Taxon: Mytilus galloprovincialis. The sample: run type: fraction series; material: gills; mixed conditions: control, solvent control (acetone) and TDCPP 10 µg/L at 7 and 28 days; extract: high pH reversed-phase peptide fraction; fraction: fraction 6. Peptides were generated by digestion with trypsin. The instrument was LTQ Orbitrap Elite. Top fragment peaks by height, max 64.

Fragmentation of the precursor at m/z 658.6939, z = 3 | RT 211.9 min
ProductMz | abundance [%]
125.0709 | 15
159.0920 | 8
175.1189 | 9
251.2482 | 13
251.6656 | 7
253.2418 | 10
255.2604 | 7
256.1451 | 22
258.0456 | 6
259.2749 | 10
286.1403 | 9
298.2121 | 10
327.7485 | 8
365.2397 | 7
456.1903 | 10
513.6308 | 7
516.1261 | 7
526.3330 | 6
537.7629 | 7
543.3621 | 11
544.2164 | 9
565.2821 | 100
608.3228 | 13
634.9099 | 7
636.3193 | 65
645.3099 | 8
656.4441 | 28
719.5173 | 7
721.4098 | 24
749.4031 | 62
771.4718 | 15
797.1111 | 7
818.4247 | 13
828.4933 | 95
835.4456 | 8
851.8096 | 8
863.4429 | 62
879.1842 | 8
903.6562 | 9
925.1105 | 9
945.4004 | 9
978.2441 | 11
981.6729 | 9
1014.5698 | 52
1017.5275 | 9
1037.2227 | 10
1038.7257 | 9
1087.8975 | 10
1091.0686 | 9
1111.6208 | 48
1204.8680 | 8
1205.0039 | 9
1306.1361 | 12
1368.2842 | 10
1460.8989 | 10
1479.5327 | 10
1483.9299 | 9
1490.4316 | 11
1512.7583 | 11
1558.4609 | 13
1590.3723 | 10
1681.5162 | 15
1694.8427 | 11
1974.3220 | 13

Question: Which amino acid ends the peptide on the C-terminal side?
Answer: Arginine (R).

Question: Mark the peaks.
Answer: 175.1189 is y1; 543.3621 is y5; 656.4441 is y6; 771.4718 is y7; 828.4933 is y8; 1014.5698 is y9; 1111.6208 is y10; 565.2821 is b3; 636.3193 is b4; 749.4031 is b5; 863.4429 is b6; 526.3330 is y5-NH3; 365.2397 is a1; 608.3228 is a4; 721.4098 is a5; 835.4456 is a6; 286.1403 is internal GDI; 298.2121 is internal IIA; 456.1903 is internal PWGD; 159.0920 is imm(W)

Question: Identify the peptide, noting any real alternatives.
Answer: (+229.16)-YGDALNPWGDIIAIAR
Reliability: near certain
Next best: none found

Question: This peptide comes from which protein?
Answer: Uncharacterized protein (MGAL_10B044415, A0A8B6F4R0), residues 273 to 288; it is shared, with other genes numbering 6.

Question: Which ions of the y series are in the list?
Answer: y1, y5, y6, y7, y8, y9 and y10.

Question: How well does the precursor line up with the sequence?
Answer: Error +1.3 ppm vs. calculated m/z 658.6931.

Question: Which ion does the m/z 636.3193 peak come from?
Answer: The m/z 636.3193 peak is b4, meaning the first 4 residues (YGDA), charge 1+.